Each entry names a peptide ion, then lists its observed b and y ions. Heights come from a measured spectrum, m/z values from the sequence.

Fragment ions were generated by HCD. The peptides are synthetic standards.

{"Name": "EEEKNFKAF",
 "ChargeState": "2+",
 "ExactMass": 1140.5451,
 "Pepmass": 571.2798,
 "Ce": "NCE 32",
 "peaks": [[166.086, 95, "y(1)"], [237.123, 100, "y(2)"], [259.092, 36, "b(2)"], [365.218, 26, "y(3)"], [377.716, 9, "y(6)²⁺"], [388.135, 10, "b(3)"], [442.237, 15, "y(7)²⁺"], [453.222, 5, "b(7)²⁺"], [488.740, 52, "b(8)²⁺"], [506.759, 9, "y(8)²⁺"], [512.287, 16, "y(4)"], [516.230, 6, "b(4)"], [626.330, 28, "y(5)"], [630.273, 19, "b(5)"], [754.425, 25, "y(6)"], [777.341, 37, "b(6)"], [883.467, 38, "y(7)"], [905.436, 19, "b(7)"], [976.473, 10, "b(8)"], [1012.510, 4, "y(8)"]]}

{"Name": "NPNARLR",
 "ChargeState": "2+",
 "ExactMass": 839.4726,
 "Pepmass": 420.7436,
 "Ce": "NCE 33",
 "peaks": [[175.119, 78, "y(1)"], [212.103, 22, "b(2)"], [258.174, 7, "y(4)²⁺"], [288.203, 23, "y(2)"], [315.196, 10, "y(5)²⁺"], [363.722, 100, "y(6)²⁺"], [444.304, 4, "y(3)"], [515.341, 12, "y(4)"], [553.284, 20, "b(5)"], [629.384, 13, "y(5)"], [666.368, 12, "b(6)"], [726.437, 7, "y(6)"]]}

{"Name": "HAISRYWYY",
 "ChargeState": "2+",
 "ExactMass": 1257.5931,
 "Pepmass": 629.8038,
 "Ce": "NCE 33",
 "peaks": [[182.081, 10, "y(1)"], [209.103, 70, "b(2)"], [283.164, 5, "b(5)²⁺"], [322.187, 5, "b(3)"], [345.145, 8, "y(2)"], [364.696, 5, "b(6)²⁺"], [457.735, 16, "b(7)²⁺"], [539.267, 11, "b(8)²⁺"], [565.320, 4, "b(5)"], [728.384, 6, "b(6)"], [850.388, 4, "y(5)"], [914.463, 11, "b(7)"], [937.420, 29, "y(6)"], [1050.504, 87, "y(7)"], [1077.526, 4, "b(8)"], [1121.542, 100, "y(8)"]]}

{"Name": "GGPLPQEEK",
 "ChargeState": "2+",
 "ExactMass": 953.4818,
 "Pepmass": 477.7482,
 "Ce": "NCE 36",
 "peaks": [[115.050, 3, "b(2)"], [147.113, 6, "y(1)"], [212.103, 42, "b(3)"], [276.155, 6, "y(2)"], [315.658, 6, "y(5)²⁺"], [325.187, 2, "b(4)"], [405.198, 13, "y(3)"], [533.257, 7, "y(4)"], [630.309, 100, "y(5)"], [743.393, 8, "y(6)"], [840.446, 1, "y(7)"]]}

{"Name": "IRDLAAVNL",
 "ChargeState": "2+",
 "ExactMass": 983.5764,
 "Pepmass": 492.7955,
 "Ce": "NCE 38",
 "peaks": [[132.102, 14, "y(1)"], [246.145, 12, "y(2)"], [270.192, 4, "b(2)"], [385.219, 7, "b(3)"], [498.303, 7, "b(4)"], [569.341, 34, "b(5)"], [640.378, 100, "b(6)"], [739.446, 23, "b(7)"], [853.489, 14, "b(8)"]]}

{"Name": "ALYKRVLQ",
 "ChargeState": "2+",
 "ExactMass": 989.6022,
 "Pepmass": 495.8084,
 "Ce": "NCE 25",
 "peaks": [[147.076, 23, "y(1)"], [185.128, 41, "b(2)"], [260.160, 5, "y(2)"], [348.192, 5, "b(3)"], [403.748, 86, "y(6)²⁺"], [422.774, 32, "b(7)²⁺"], [460.290, 33, "y(7)²⁺"], [515.330, 18, "y(4)"], [632.388, 4, "b(5)"], [643.425, 40, "y(5)"], [731.456, 10, "b(6)"], [806.488, 100, "y(6)"]]}

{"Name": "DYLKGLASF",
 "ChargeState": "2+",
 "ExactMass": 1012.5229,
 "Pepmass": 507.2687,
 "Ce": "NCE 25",
 "peaks": [[166.086, 100, "y(1)"], [253.118, 77, "y(2)"], [279.098, 40, "b(2)"], [324.155, 6, "y(3)"], [368.224, 1, "y(7)²⁺"], [381.213, 2, "b(7)²⁺"], [392.182, 9, "b(3)"], [424.729, 4, "b(8)²⁺"], [449.755, 1, "y(8)²⁺"], [494.261, 4, "y(5)"], [520.277, 1, "b(4)"], [577.298, 3, "b(5)"], [622.356, 32, "y(6)"], [690.382, 17, "b(6)"], [735.440, 72, "y(7)"], [761.419, 43, "b(7)"], [848.451, 35, "b(8)"]]}